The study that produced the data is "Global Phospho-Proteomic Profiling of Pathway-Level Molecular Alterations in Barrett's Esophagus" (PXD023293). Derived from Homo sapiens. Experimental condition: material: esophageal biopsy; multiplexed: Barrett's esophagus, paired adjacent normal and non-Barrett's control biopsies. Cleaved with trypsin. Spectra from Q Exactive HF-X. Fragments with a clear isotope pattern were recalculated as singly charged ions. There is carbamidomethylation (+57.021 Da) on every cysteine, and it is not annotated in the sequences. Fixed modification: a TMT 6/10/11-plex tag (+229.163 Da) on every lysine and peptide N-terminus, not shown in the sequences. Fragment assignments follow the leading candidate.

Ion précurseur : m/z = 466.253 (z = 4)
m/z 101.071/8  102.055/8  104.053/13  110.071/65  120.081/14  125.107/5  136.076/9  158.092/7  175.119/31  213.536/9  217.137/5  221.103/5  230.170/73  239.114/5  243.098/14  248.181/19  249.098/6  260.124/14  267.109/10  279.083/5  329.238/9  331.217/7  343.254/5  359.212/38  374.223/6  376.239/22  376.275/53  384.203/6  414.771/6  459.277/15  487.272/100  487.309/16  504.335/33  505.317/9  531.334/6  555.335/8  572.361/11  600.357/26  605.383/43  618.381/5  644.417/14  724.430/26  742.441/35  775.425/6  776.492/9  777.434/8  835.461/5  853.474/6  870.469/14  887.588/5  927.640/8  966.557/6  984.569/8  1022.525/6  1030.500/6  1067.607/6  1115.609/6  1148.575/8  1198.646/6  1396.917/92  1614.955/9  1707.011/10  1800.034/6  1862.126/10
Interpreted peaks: b2 at 487.272; cleaved tag at 230.170; immonium H at 110.071; y1 at 376.275; y3 at 605.383; b1 at 359.212; y4 at 742.441; y2 at 504.335; y4-H2O at 724.430; b3 at 600.357; y2-NH3 at 487.309; a2 at 459.277; immonium M at 104.053; a3 at 572.361; int. EH at 267.109; y6 at 984.569; immonium Q at 101.071; immonium E at 102.055; a1 at 331.217; y7 at 1115.609; int. EH-H2O at 249.098; y8-CH4SO at 1198.646; y6-H2O at 966.557; y5-H2O at 853.474; int. HT-H2O at 221.103; int. HT at 239.114; int. M[Oxidation]M at 279.083
Plausible peptides:
1) EQIM[Oxidation]MLEHTQK (confidence 0.70)
2) EQIMM[Oxidation]LEHTQK (confidence 0.25)
Same sequence; the site is what is uncertain.
Protein match: Guanylate-binding protein 6 (GBP6, Q6ZN66)
Species: Homo sapiens